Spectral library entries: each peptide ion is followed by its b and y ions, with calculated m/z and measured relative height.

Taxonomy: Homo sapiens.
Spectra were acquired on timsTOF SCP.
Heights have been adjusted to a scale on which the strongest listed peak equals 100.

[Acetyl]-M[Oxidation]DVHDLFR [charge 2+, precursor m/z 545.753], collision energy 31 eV
305.080 61 b2
322.187 40 y2
404.149 28 b3
435.271 19 y3
541.208 9 b4
550.298 59 y4
656.234 32 b5
687.357 100 y5
769.319 27 b6
786.426 31 y6
901.453 22 y7

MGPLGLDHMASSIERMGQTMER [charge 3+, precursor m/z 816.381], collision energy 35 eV
304.162 61 y2
399.206 45 b4
456.228 88 b5
536.250 78 y4
599.273 46 b12(2+)
625.803 67 y10(2+)
748.353 88 y13(2+)
813.873 100 y14(2+)
821.397 79 b8
882.403 58 y15(2+)
939.916 51 y16(2+)
956.447 80 b18(2+)
996.458 64 y17(2+)
1008.471 69 y8
1024.969 82 y18(2+)

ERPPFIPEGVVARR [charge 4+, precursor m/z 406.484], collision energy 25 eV
286.151 53 b2
329.211 66 y6(2+)
383.204 81 b3
442.259 28 y8(2+)
501.326 58 y4
627.325 100 b5
657.415 34 y6
740.409 41 b6
786.458 40 y7

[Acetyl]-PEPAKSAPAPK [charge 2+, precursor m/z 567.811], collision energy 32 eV
244.166 25 y2
315.203 18 y3
412.255 100 y4
483.293 32 y5
565.298 38 b5
570.325 95 y6
652.330 13 b6
723.367 21 b7
820.420 9 b8
891.457 21 b9

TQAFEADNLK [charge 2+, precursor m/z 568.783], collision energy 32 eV
230.114 38 b2
260.197 37 y2
301.151 50 b3
374.240 83 y3
448.219 53 b4
489.267 100 y4
560.304 49 y5
577.262 22 b5
689.346 24 y6
763.326 26 b7
836.415 48 y7
907.452 58 y8
1035.510 32 y9

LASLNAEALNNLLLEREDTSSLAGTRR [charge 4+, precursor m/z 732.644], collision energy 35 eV
272.160 45 b3
385.245 100 b4
489.289 77 y4
560.326 37 y5
570.325 28 b6
596.799 84 y11(2+)

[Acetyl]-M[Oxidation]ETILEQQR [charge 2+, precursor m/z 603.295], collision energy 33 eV
303.178 49 y2
319.096 46 b2
420.144 88 b3
431.236 45 y3
533.228 41 b4
560.279 100 y4
673.363 67 y5
786.447 84 y6
887.495 19 y7
1016.537 55 y8